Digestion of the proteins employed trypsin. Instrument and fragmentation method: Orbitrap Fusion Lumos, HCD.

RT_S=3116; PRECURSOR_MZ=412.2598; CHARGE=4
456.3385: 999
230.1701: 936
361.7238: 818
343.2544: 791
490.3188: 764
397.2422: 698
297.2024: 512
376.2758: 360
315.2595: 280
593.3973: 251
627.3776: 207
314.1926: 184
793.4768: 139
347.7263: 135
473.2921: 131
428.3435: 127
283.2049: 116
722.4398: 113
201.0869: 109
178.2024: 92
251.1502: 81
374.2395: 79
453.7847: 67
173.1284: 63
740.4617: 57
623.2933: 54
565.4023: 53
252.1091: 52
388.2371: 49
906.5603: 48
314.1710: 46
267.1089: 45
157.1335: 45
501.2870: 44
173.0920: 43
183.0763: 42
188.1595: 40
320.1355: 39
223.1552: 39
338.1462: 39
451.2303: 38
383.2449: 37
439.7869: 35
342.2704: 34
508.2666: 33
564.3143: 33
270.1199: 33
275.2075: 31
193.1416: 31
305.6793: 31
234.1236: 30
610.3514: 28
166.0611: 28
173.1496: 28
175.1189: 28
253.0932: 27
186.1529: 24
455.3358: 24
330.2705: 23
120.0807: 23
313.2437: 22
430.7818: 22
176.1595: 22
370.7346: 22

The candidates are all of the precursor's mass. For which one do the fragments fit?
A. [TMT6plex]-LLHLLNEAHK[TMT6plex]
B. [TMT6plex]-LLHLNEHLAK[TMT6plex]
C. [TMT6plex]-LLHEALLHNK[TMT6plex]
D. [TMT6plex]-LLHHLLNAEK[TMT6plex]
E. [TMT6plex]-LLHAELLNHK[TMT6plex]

Answer: C ([TMT6plex]-LLHEALLHNK[TMT6plex]). Matched b and y ion counts: 5 for A, 5 for B, 16 for C, 5 for D and 13 for E.

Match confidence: confident, 99%
Explained peaks: 376.2758 y1 +K[TMT6plex], 490.3188 y2 +N, 627.3776 y3 +H, 314.1926 y3++, 740.4617 y4 +L, 370.7346 y4++, 343.2544 b1 +[TMT6plex]-L, 456.3385 b2 +L, 593.3973 b3 +H, 297.2024 b3++, 722.4398 b4 +E, 361.7238 b4++, 793.4768 b5 +A, 397.2422 b5++, 906.5603 b6 +L, 453.7847 b6++, 473.2921 y2-NH3, 610.3514 y3-NH3, 305.6793 y3-NH3++, 388.2371 b5-H2O++, 315.2595 a1, 428.3435 a2, 565.4023 a3, 173.0920 EA-CO internal, 183.0763 EA-H2O internal, 201.0869 EA internal, 223.1552 LH-CO internal, 251.1502 LH internal, 252.1091 HN internal, 267.1089 HE internal, 314.1710 EAL internal, 320.1355 HEA-H2O internal, 338.1462 HEA internal, 451.2303 LHEA internal, 230.1701 whole tag